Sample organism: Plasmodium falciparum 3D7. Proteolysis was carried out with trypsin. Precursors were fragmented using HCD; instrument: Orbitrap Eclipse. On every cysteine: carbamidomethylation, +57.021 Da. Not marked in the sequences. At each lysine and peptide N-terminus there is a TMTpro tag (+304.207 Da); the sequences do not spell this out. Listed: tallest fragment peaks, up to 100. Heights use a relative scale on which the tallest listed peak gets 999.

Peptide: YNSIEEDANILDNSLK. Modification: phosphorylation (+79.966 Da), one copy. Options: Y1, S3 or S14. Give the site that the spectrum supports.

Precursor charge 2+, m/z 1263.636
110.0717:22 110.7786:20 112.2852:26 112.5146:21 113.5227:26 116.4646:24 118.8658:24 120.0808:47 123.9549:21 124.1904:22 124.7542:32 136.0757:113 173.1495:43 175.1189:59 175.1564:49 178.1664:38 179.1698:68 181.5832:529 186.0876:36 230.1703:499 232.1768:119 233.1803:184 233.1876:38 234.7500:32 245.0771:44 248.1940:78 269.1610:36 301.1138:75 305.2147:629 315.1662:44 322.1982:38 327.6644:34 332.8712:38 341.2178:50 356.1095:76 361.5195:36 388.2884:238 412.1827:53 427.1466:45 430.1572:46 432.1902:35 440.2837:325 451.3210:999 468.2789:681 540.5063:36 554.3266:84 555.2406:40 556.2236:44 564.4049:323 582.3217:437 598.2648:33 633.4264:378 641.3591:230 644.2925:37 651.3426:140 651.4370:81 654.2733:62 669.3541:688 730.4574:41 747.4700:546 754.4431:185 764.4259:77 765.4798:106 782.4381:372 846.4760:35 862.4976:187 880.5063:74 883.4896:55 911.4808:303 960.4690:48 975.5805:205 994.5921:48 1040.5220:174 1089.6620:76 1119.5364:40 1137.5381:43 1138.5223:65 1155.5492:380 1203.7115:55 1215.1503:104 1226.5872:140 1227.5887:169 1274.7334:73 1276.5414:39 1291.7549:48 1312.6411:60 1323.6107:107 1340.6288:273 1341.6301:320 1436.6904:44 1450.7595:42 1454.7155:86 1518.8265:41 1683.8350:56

Ion(s) b_3 at 669.3541, b_4 at 782.4381 and b_7 at 1155.5492: match for S14, no match for S3. A fit to b_1 at 468.2789, b_2 at 582.3217 and b_3 at 669.3541 is obtained with S14 and not with Y1. Position of the modification: S14. Written out: YNSIEEDANILDNS[+79.9663]LK.

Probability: 99%
Marked peaks:
ion	m/z
Y immonium	136.08
int AN	186.09
int ED	245.08
int DAN	301.11
intact tag	305.21
int NSI	315.17
int NIL	341.22
int EDAN	430.16
a_1	440.28
y_1	451.32
b_1	468.28
a_2	554.33
y_2	564.40
b_2	582.32
y_3-H3PO4	633.43
a_3	641.36
b_3-H2O	651.34
b_3	669.35
y_4-H3PO4	747.47
a_4	754.44
b_4-H2O	764.43
b_4	782.44
y_5-H3PO4	862.50
a_5	883.49
b_5	911.48
y_5	960.47
y_6-H3PO4	975.58
b_6	1040.52
b_7-H2O	1137.54
b_7-NH3	1138.52
b_7	1155.55
b_8	1226.59
b_8 iso1	1227.59
a_9	1312.64
b_9-NH3	1323.61
b_9	1340.63
b_9 iso1	1341.63
b_10-NH3	1436.69